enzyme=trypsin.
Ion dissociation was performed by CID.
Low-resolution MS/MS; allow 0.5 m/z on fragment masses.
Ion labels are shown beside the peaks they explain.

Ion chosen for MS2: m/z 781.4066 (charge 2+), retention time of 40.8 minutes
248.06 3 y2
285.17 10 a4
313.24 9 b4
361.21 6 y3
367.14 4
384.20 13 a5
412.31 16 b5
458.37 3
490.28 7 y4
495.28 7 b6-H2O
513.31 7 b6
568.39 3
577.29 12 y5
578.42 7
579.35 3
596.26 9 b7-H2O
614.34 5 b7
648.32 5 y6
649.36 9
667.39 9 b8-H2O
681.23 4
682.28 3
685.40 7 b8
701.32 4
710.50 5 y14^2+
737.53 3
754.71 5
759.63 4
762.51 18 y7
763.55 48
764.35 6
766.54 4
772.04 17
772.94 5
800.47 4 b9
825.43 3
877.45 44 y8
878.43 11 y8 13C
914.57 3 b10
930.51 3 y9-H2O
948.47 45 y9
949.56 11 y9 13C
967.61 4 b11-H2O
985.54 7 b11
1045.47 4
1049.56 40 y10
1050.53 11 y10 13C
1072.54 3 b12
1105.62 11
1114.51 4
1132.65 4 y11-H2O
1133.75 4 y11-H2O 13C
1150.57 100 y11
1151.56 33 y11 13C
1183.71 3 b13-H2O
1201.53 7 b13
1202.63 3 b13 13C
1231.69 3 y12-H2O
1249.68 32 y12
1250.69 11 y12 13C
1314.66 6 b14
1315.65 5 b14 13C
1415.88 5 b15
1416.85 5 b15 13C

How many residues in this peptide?
Length: 16 residues.

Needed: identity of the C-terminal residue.
Lysine (K).

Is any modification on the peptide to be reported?
Negative.

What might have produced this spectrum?
AAGLVTTADNASELTK
Chance of being right: 0.99
Alternatives: none

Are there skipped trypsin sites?
None were missed.

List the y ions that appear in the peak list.
y2, y3, y4, y5, y6, y7, y8, y9, y10, y11, y12 and y14.

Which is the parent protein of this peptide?
4-amino-4-deoxy-L-arabinose transferase (SAMN02745229_01358, A0A1M5XVV1, Butyrivibrio fibrisolvens), residues 475 to 490.

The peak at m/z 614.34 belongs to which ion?
The peak at m/z 614.34 belongs to b7, i.e. the first 7 residues (AAGLVTT), charge 1+.